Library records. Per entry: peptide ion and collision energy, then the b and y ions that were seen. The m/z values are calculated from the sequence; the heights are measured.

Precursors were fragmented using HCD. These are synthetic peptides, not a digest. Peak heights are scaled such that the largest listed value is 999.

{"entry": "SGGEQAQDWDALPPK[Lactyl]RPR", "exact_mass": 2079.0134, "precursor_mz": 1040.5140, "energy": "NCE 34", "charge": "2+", "mz": [175.1190,272.1717,654.3646,658.2791,711.8781,822.4944,875.4552,1006.6156,1307.7219], "intensity": [304,266,999,191,184,425,173,613,185], "label": ["y1","y2","y10++","b7","y11++","y6","y14++","y8","y10"]}

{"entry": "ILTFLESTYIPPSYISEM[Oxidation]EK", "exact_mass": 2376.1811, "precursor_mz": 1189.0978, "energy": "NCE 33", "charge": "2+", "mz": [147.1128,227.1754,328.2231,423.1908,475.2915,552.2334,588.3755,639.2654,717.4182,752.3495,915.4128,1002.4448,1099.4976,1132.5558,1196.5504,1309.6344,1573.7455], "intensity": [51,113,96,59,113,31,56,173,69,52,65,31,94,974,999,115,29], "label": ["y1","b2","b3","y3","b4","y4","b5","y5","b6","y6","y7","y8","y9","y19++","y10","y11","y13"]}

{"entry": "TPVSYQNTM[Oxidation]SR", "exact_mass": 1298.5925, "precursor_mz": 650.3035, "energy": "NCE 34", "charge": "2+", "mz": [175.1190,199.1077,262.1510,298.1761,385.2082,409.1864,458.2031,510.2341,599.7797,624.2770,676.3301,752.3356,915.3989,1002.4309,1101.4994], "intensity": [145,451,42,310,145,39,23,89,181,201,20,323,309,999,319], "label": ["y1","b2","y2","b3","b4","y3","y7++","y4","y10++","y5","b6","y6","y7","y8","y9"]}

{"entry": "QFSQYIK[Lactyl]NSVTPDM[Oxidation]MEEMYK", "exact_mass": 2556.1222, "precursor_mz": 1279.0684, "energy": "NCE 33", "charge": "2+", "mz": [147.1128,310.1761,363.1663,570.2592,699.3018,1189.4574,1290.5051], "intensity": [150,327,491,200,198,999,768], "label": ["y1","y2","b3","y4","y5","y9","y10"]}